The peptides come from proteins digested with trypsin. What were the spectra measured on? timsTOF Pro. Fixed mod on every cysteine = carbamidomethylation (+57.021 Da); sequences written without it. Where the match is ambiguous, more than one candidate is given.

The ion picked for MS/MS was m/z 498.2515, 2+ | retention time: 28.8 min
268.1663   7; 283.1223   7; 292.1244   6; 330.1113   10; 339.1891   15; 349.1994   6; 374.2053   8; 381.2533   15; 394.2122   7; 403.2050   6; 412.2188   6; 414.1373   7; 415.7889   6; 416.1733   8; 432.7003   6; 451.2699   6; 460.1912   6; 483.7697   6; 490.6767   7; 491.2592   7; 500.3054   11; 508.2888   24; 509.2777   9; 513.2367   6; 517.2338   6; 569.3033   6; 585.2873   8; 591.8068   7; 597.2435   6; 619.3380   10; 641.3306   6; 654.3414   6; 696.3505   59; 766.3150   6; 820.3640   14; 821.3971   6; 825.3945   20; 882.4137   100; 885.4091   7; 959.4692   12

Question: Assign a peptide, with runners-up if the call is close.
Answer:
  LGEGMGIYR: 99%

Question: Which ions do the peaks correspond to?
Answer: y8-H2O++ at 432.7003 | y3 at 451.2699 | y4-NH3 at 491.2592 | y4 at 508.2888 | y6 at 696.3505 | b8 at 821.3971 | y7 at 825.3945 | y8 at 882.4137

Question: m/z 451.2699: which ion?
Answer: The ion at m/z 451.2699 is y3, corresponding to the last 3 residues (IYR), charge 1+.

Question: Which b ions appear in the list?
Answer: b8.

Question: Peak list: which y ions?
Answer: y3, y4, y6, y7 and y8.